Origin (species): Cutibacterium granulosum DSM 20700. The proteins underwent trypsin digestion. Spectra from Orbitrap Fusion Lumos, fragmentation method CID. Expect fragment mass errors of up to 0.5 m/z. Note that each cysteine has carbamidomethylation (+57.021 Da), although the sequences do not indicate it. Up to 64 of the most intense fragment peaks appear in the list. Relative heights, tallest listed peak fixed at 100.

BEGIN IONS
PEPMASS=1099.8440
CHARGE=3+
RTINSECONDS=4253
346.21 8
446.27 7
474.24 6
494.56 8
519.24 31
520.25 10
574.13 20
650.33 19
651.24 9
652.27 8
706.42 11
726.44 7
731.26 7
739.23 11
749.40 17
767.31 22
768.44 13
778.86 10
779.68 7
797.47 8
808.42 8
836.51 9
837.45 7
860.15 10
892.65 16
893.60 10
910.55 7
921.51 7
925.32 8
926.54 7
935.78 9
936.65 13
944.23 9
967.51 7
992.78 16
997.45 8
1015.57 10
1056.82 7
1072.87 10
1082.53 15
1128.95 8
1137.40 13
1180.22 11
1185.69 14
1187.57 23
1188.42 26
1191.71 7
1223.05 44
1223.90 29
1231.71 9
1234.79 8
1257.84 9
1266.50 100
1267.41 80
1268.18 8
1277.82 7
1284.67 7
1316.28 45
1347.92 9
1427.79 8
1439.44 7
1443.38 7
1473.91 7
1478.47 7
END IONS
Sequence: EYEDMVSATCQLSGGLM[+15.9949]SNHLVNWLTPTK (confidence 90%)
Modifications: oxidation on M17; Monoisotopic mass: 3296.5152 Da; Backbone bonds with an ion: 8 of 28; Measured neutral mass: 3296.510 Da
Ions assigned:
| m/z | ion |
|---|---|
| 1266.50 | y23++ |
| 1223.05 | y22++ |
| 519.24 | b4-H2O |
| 1187.57 | y21++ |
| 767.31 | b6 |
| 650.33 | b5-H2O |
| 892.65 | y16++ |
| 992.78 | y18++ |
| 768.44 | b6 isotope |
| 739.23 | a6 |
| 520.25 | b4-H2O isotope |
| 778.86 | y13++ |
| 935.78 | y17++ or b17-H2O++ |
| 651.24 | b5-H2O isotope |
| 925.32 | b8 |
| 1427.79 | b12 |
| 446.27 | y4 |
| 1191.71 | y10-NH3 |